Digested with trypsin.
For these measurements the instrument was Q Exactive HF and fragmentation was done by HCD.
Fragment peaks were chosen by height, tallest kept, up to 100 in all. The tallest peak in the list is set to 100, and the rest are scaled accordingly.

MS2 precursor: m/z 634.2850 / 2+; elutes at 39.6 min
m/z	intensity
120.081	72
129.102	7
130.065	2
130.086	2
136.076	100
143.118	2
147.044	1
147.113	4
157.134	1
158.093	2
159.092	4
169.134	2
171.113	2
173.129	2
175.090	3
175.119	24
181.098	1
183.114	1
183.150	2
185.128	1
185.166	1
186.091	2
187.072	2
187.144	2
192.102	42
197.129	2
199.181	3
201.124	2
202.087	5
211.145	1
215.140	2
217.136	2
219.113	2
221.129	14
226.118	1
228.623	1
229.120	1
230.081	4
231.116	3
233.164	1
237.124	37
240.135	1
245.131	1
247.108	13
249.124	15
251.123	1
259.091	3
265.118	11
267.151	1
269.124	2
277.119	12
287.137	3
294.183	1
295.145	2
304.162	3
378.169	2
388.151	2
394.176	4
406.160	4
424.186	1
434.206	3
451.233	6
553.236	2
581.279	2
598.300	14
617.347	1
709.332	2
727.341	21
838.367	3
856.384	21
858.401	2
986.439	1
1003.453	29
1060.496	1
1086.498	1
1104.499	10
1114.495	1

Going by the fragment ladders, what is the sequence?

The uncharged mass of the precursor at m/z 634.2850 (2+) is 1266.555 Da.

y series (read from the C-terminus; start 19.018, water plus a proton):
y1 175.119: +156.101 = R
y2 304.162: +129.043 = E
y3 451.233: +147.071 = F
y4 598.300: +147.067 = F
y5 727.341: +129.041 = E
y6 856.384: +129.043 = E
y7 1003.453: +147.069 = F
y8 1104.499: +101.046 = T
Intact peptide (MH+) less the final y ion: 163.06 = Y

Calculated mass 1266.556 Da; matched peptide YTFEEFFER.

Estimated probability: 0.99
Annotated peaks: 136.076 is Imm-Y, 120.081 is Imm-F, 237.124 is a_2, 1003.453 is y_7, 175.119 is y_1, 727.341 is y_5, 856.384 is y_6, 249.124 is internal TF, 598.300 is y_4, 221.129 is internal TF-CO, 247.108 is b_2-H2O, 277.119 is internal FE, 265.118 is b_2, 1104.499 is y_8, 451.233 is y_3, 406.160 is internal FEE, 394.176 is b_3-H2O, 287.137 is y_2-NH3, 838.367 is y_6-H2O, 434.206 is y_3-NH3, 304.162 is y_2, 259.091 is internal EE, 709.332 is y_5-H2O, 158.093 is y_1-NH3, 388.151 is internal FEE-H2O, 295.145 is internal FF, 267.151 is internal FF-CO, 1086.498 is y_8-H2O, 424.186 is internal EFF